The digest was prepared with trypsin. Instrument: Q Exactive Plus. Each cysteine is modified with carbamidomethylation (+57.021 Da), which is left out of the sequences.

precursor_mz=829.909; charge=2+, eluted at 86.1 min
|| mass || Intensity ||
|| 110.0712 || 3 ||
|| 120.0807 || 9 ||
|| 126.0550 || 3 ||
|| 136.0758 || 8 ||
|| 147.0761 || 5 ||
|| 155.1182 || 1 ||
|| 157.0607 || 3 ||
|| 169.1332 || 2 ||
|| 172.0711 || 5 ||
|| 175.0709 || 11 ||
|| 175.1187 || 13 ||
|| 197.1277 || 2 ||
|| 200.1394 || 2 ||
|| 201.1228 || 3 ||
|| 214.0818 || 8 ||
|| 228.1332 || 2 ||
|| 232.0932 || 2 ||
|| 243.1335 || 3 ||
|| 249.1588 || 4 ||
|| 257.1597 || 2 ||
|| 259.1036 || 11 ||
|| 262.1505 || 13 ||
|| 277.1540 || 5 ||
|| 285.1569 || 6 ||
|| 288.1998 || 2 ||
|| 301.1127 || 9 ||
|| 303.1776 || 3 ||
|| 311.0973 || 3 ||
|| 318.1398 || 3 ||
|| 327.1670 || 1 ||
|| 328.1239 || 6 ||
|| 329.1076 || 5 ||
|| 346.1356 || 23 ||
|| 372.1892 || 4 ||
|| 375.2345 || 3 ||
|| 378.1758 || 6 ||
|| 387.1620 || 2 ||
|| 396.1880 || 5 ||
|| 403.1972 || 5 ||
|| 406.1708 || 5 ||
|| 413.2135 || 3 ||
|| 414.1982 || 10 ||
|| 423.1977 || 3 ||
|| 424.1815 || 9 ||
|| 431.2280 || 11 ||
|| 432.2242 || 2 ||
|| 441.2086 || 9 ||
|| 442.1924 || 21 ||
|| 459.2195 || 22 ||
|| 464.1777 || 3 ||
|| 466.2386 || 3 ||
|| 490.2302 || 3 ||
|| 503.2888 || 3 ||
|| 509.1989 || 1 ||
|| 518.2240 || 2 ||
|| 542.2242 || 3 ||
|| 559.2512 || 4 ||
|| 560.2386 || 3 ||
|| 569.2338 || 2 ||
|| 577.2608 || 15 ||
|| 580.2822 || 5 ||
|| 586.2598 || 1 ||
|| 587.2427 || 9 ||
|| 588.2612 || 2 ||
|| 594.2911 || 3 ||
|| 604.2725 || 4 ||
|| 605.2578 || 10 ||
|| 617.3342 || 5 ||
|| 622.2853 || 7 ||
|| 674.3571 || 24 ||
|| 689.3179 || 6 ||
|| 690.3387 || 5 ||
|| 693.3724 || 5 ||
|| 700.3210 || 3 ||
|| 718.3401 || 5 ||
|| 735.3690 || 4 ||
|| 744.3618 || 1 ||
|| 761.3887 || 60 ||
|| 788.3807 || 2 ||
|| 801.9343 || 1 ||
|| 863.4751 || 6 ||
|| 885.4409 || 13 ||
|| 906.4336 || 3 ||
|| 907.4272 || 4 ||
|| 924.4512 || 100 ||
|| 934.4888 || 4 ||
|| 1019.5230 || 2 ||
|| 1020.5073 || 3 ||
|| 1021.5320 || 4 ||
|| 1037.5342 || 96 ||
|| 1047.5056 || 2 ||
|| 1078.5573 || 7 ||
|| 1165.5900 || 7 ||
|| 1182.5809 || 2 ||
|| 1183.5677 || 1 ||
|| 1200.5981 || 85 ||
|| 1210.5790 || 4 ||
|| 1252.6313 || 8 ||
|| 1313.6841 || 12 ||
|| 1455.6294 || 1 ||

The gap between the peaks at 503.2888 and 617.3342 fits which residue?
Here the gap is 114.0454, a match for asparagine (N) with its residue mass of 114.0429.

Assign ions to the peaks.
175.12	y1 +R
262.15	y2 +S
375.23	y3 +I
503.29	y4 +Q
617.33	y5 +N
674.36	y6 +G
761.39	y7 +S
924.45	y8 +Y
1037.53	y9 +L
1200.60	y10 +Y
1313.68	y11 +L
175.07	b2 +SS
232.09	b3 +G
346.14	b4 +N
459.22	b5 +L
622.29	b6 +Y
735.37	b7 +L
744.36	y7-NH3
372.19	y7-H2O++
906.43	y8-H2O
907.43	y8-NH3
1019.52	y9-H2O
1020.51	y9-NH3
1182.58	y10-H2O
1183.57	y10-NH3
157.06	b2-H2O
214.08	b3-H2O
328.12	b4-H2O
329.11	b4-NH3
441.21	b5-H2O
442.19	b5-NH3
604.27	b6-H2O
605.26	b6-NH3
718.34	b7-NH3
147.08	a2
318.14	a4
594.29	a6
172.07	int GN
200.14	int NL-CO
201.12	int IS
228.13	int NL
249.16	int LY-CO
259.10	int SGN
277.15	int LY
285.16	int GNL
387.16	int SGNQ
413.21	int GNQI
136.08	imm Y

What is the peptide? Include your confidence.
SSGNLYLYSGNQISR
Reliability: firm, 99%
Alternative assignments: nothing close